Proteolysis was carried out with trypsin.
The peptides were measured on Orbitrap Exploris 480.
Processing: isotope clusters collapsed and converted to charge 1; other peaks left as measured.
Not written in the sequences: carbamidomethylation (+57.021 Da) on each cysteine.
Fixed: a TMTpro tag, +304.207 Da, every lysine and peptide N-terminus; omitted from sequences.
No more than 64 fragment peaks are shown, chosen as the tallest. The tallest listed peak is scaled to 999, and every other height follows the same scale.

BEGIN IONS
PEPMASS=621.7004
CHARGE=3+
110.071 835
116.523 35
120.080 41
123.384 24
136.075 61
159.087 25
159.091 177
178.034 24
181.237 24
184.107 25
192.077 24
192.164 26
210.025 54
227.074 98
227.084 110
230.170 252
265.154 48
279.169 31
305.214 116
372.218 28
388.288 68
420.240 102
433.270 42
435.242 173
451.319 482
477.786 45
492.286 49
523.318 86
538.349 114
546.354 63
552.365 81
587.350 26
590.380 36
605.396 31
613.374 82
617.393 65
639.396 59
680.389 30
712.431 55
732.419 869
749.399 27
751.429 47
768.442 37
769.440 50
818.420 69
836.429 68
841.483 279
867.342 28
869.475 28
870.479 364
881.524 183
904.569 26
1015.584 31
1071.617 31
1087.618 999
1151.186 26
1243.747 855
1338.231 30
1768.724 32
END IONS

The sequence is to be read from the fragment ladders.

At charge 3+, a precursor m/z of 621.7004 gives a neutral mass of 1862.079 Da.

From the C-terminus, the y series, with water plus one proton (19.018) as its origin:
y1 451.319: +432.301 = K(+304.21)
y2 538.349: +87.030 = S
y3 639.396: +101.047 = T
y4 768.442: +129.046 = E
y5 881.524: +113.082 = L/I
Last y ion to whole peptide (MH+): 981.56 = residues left unassigned

The b ions, taken from the N-terminus, build up from a proton (1.007):
b ion 433.270: +432.263 = tentatively Q, or A + G, after taking off the terminal +304.21, order unknown
b ion 546.354: +113.084 = L/I
b ion 617.393: +71.039 = A
b ion 732.419: +115.026 = D
b ion 869.475: +137.056 = H

Given the precursor mass, the b ion at 869.475 and the y ion at 881.524 break bonds that are 113.09 apart: L/I

So far the sequence reads <432.263>LADHLLETSK, with masses in place of the unread parts. Mass does not tell L from I, so L stands for either.

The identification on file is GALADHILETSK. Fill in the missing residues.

(tmtpro)-GA weighs 432.266, for the gap of 432.263.
The whole peptide comes to 1862.076 Da, against 1862.079 measured.

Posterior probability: 0.99
Peak assignments: y1 = 451.319, y2 = 538.349, y3 = 639.396, y4 = 768.442, y5 = 881.524, y11^2 = 751.429, b2 = 433.270, b3 = 546.354, b4 = 617.393, b5 = 732.419, b6 = 869.475, b6^2 = 435.242, a6 = 841.483, Imm-H = 110.071, whole tag = 305.214